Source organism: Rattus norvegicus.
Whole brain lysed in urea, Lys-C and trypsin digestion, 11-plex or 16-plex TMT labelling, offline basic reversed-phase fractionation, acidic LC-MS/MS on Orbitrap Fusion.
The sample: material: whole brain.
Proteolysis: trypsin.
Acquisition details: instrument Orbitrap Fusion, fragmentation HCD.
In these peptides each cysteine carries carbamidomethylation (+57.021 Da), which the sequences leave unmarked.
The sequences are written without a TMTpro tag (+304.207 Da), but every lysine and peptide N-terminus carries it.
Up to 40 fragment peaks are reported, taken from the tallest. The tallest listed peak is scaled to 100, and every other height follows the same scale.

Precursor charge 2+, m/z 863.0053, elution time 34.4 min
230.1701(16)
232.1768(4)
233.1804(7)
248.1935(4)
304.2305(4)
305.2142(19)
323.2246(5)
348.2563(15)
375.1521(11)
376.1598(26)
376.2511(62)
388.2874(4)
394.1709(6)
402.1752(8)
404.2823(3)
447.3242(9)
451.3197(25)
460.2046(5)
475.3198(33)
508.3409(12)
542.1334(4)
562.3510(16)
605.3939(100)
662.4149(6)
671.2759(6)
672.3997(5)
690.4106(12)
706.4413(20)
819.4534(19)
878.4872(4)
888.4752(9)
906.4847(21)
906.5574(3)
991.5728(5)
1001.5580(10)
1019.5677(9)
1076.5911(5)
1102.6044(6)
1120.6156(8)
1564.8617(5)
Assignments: y1 451.3197 | y2 508.3409 | y3 605.3939 | y4 706.4413 | y6 906.5574 | b1 376.2511 | b2 475.3198 | b3 562.3510 | b4 690.4106 | b5 819.4534 | b6 906.4847 | b7 1019.5677 | b8 1120.6156 | b4-18 672.3997 | b6-18 888.4752 | b7-18 1001.5580 | b8-18 1102.6044 | a1 348.2563 | a2 447.3242 | a4 662.4149 | a6 878.4872 | a7 991.5728 | whole tag 305.2142
Peptide: AVSQESLTPGK (0.99)
Chemical formula: C63[13C]14H131N15[15N]4O24; Calculated mass: 1723.9965 Da; Explained intensity: 78%; Bond coverage: 10 of 10; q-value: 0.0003; Precursor neutral mass: 1723.996 Da; Order not shown by the fragments: none